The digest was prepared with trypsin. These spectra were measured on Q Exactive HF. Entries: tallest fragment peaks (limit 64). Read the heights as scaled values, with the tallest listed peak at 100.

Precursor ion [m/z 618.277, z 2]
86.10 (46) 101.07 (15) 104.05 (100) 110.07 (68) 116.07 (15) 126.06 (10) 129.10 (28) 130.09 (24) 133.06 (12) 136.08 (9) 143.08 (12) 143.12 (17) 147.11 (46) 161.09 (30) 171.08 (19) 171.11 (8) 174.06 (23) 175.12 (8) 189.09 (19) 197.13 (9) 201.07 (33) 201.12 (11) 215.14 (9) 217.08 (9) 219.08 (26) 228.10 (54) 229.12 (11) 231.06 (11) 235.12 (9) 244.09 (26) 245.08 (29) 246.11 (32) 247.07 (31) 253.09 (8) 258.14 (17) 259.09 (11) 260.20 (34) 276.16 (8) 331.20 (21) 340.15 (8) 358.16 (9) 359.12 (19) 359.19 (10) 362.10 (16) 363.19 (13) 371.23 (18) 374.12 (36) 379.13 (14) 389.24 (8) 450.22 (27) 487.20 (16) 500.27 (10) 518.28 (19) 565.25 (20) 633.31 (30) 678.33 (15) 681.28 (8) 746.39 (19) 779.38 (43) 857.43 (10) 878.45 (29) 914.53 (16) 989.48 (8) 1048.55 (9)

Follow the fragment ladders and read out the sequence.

The 2+ precursor ion, m/z 618.277, has neutral mass 1234.539 Da.

y series, read from the C-terminus, beginning at water plus a proton (19.018):
y1 147.11: +128.09 = K
y2 260.20: +113.09 = L/I
y3 389.24: +129.04 = E
y4 518.28: +129.04 = E
y5 633.31: +115.03 = D
y6 746.39: +113.08 = L/I
y8 989.48: +243.09 = a gap, perhaps D + Q, or E + N, or G + W
Subtract the last y ion from the whole peptide (MH+): 246.07 = a gap, perhaps D + M

b series, read from the N-terminus, starting from a proton (1.007):
b2 247.07: +246.06 = a gap, perhaps D + M
b3 362.10: +115.03 = D

Across the two ladders, b 362.10 to the complement of y 746.39: 128.06 = Q

Partial sequence: {246.06}DQLDEELK. Mass does not tell L from I, so L stands for either.

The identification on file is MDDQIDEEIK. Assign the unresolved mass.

- MD: calculated 246.067, observed 246.06
Calculated mass 1234.539 Da; observed 1234.539 Da.

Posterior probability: 0.99
Peak identities:
86.10	Imm-L/I
101.07	Imm-Q
104.05	Imm-M
129.10	y1-H2O
130.09	y1-NH3
147.11	y1
219.08	a2
247.07	b2
260.20	y2
340.15	int IDE-H2O
358.16	int IDE
359.12	int DDQ
362.10	b3
371.23	y3-H2O
374.12	int DEE
389.24	y3
487.20	int IDEE
500.27	y4-H2O
518.28	y4
633.31	y5
746.39	y6
857.43	y7-NH3
989.48	y8